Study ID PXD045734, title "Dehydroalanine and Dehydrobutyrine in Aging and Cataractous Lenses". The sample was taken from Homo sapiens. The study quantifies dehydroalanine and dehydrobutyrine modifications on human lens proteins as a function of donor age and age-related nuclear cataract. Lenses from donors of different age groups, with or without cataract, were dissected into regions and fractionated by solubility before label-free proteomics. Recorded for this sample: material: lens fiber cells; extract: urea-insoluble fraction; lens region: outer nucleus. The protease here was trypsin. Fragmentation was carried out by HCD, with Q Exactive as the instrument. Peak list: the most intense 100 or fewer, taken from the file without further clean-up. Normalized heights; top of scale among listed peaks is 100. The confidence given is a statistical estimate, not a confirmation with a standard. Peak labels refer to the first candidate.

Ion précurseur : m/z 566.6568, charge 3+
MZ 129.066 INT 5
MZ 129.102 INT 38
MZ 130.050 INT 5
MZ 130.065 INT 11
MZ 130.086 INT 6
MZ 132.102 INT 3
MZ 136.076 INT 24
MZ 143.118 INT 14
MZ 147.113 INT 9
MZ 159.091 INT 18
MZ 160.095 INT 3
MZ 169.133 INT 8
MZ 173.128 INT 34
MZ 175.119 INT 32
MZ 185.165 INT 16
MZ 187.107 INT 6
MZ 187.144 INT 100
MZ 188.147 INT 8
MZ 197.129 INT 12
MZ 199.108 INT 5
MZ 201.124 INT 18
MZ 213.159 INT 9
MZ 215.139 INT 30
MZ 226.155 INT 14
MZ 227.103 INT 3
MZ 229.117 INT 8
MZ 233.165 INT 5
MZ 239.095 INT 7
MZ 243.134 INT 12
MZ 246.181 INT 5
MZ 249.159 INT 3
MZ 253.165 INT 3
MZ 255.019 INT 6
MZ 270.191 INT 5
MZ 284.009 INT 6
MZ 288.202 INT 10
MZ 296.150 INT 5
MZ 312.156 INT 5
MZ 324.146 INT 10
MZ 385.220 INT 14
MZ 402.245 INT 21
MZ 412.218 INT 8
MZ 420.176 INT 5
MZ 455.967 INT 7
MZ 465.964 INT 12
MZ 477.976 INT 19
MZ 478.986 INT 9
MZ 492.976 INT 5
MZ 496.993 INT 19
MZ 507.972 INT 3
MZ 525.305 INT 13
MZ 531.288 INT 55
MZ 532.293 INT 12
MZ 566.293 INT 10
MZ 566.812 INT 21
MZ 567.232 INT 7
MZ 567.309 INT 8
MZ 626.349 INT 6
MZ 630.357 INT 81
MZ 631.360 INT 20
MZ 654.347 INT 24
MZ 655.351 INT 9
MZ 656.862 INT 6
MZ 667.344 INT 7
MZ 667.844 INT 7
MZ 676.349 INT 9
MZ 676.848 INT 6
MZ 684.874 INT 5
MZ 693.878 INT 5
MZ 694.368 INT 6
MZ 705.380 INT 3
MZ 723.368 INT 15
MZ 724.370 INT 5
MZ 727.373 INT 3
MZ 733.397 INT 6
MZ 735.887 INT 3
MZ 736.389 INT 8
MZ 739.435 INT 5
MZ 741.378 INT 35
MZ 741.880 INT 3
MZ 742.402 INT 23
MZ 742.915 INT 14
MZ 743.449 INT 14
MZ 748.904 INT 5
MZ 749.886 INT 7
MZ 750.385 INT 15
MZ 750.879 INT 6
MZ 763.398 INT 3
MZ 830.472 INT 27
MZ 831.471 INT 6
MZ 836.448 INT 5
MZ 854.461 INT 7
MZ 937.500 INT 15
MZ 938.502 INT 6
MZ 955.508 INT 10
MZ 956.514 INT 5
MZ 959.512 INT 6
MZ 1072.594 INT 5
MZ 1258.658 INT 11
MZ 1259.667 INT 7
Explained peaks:
y1 +R	175.119
y2 +I	288.202
y3 +N	402.245
y4 +E	531.288
y5 +V	630.357
y6 +I	743.449
y7 +S	830.472
y8 +E	959.512
y9 +L	1072.594
y11 +GQ[Deamidated]	1258.658
y12++ +K	693.878
y13++ +P	742.402
b2 +TL	215.139
b5++ +PKG	249.159
b6 +Q[Deamidated]	626.349
b7 +L	739.435
b9 +ES	955.508
y2-H2O	270.191
y3-NH3	385.220
y12-H2O++	684.874
y13-H2O++	733.397
b2-H2O	197.129
b9-H2O	937.500
a2	187.144
int(SI-CO)	173.128
int(IV-CO)	185.165
int(SI)	201.124
int(IV)	213.159
int(PK)	226.155
int(VE)	229.117
int(Q[Deamidated]L)	243.134
int(PKGQ[Deamidated])	412.218
int(PKGQ[Deamidated]L)	525.305
int(PKGQ[Deamidated]LE)	654.347
a2 M+1	188.147
y4 M+1	532.293
y5 M+1	631.360
int(PKGQ[Deamidated]LE) M+1	655.351
y7 M+1	831.471
b9-H2O M+1	938.502
b9 M+1	956.514
y11 M+1	1259.667
Ranked matches:
- TLPKGQ[Deamidated]LESIVENIR, probability 0.98
Theoretical neutral mass: 1696.9360 Da
Intensity explained: 59%
Backbone bonds with an ion: 13 of 14
Protein match: ATP-dependent 6-phosphofructokinase, liver type (PFKL, P17858)
Location: 471-485
Protein's organism: Homo sapiens
Observed mass: 1696.949 Da
Residues the ladder does not order: T1-L2